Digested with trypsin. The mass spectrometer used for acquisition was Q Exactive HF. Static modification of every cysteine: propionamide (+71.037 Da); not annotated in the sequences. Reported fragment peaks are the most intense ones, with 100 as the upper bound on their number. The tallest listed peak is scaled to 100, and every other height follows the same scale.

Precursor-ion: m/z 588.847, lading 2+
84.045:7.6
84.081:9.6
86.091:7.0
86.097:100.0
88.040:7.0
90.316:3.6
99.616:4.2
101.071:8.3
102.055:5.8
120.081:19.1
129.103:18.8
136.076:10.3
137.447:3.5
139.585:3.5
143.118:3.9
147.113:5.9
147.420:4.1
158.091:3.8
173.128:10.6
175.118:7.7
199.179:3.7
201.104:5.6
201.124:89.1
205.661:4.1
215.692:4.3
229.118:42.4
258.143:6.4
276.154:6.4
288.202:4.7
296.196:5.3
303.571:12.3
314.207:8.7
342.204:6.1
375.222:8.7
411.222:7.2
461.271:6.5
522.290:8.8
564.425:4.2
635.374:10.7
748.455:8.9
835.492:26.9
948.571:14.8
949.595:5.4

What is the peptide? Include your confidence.
1) DLLSLLFVEK - 99%

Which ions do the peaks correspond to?
Imm-E-H2O at 84.05, Imm-K-NH3 at 84.08, Imm-L/I at 86.10, a1+ at 88.04, Imm-E at 102.06, Imm-F at 120.08, y1-H2O+ at 129.10, y1+ at 147.11, a2+ at 201.12, b2+ at 229.12, y2-H2O+ at 258.14, y2+ at 276.15, a3+ at 314.21, b3+ at 342.20, y3+ at 375.22, b4-H2O+ at 411.22, int(SLLF) at 461.27, y4+ at 522.29, y5+ at 635.37, y6+ at 748.46, y7+ at 835.49, y8+ at 948.57

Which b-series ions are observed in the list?
b2 and b3.

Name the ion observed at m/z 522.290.
The peak at m/z 522.290 is assigned to y4+, which represents the last 4 residues (FVEK), charge 1+.

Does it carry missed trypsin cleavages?
Missed cleavages: none.

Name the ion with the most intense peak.
You are looking at Imm-L/I at m/z 86.097, which corresponds to the immonium ion of leucine or isoleucine.